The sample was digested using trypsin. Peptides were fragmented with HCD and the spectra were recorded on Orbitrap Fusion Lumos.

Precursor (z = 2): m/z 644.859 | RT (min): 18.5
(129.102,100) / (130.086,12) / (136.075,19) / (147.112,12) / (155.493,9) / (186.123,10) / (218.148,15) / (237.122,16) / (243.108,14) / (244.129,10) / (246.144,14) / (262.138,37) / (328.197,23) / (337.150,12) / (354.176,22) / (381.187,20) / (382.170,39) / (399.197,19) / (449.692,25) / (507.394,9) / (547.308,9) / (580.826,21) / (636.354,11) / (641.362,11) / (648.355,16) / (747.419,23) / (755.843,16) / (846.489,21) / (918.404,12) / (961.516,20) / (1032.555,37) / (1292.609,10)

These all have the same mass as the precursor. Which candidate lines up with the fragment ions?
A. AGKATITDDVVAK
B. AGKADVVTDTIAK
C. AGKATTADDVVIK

Choose B, AGKADVVTDTIAK. Matched b and y ions stand at 6 for A, 11 for B and 5 for C.

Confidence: 0.99
Annotated peaks:
129.10 → y1-H2O+
130.09 → y1-NH3+
147.11 → y1+
218.15 → y2+
328.20 → b4+
547.31 → y5+
580.83 → y11++
641.36 → b7+
648.36 → y6+
747.42 → y7+
846.49 → y8+
961.52 → y9+
1032.56 → y10+